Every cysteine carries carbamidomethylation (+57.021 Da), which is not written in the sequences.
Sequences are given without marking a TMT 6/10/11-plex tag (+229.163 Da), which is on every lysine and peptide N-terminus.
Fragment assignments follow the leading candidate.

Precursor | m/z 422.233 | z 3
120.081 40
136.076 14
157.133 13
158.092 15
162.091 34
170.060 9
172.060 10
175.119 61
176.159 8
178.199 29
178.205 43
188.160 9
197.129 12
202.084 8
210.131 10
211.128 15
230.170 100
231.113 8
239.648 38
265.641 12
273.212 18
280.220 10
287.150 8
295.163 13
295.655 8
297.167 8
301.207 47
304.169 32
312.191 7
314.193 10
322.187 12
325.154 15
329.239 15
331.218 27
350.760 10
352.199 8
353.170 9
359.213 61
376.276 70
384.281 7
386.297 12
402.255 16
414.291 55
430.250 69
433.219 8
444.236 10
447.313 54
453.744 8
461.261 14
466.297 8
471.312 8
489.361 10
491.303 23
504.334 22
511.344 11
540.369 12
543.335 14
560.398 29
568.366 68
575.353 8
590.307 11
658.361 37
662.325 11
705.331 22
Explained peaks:
| m/z | ion |
|---|---|
| 175.12 | y1 |
| 331.22 | y2 |
| 239.65 | y3 2+ |
| 304.17 | y4 2+ |
| 453.74 | y7 2+ |
| 359.21 | b1 |
| 430.25 | b2 |
| 543.34 | b3 |
| 658.36 | b4 |
| 158.09 | y1-NH3 |
| 314.19 | y2-NH3 |
| 461.26 | y3-NH3 |
| 590.31 | y4-NH3 |
| 295.16 | y4-H2O 2+ |
| 295.66 | y4-NH3 2+ |
| 705.33 | y5-NH3 |
| 353.17 | y5-NH3 2+ |
| 402.26 | a2 |
| 433.22 | int(EFR) |
| 120.08 | imm. F |
| 230.17 | cleaved tag |
Candidate: EAIDEFRR
ID confidence: confident
Mods: only the fixed ones
Theoretical neutral mass: 1263.6774 Da
Bonds covered: 7 of 7
Taxon: Mus musculus
Neutral mass: 1263.677 Da

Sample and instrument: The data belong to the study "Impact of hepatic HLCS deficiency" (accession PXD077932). The material is from Mus musculus. Experimental condition: run type: fraction series; material: liver; genotype: Hlcs floxed; time: 24 h fasted; tmt mix: eGFP-injected control and iCre-injected Hlcs liver knockout; fraction: 11. Enzymatic digestion was performed using trypsin. Acquired on Orbitrap Fusion Lumos with HCD.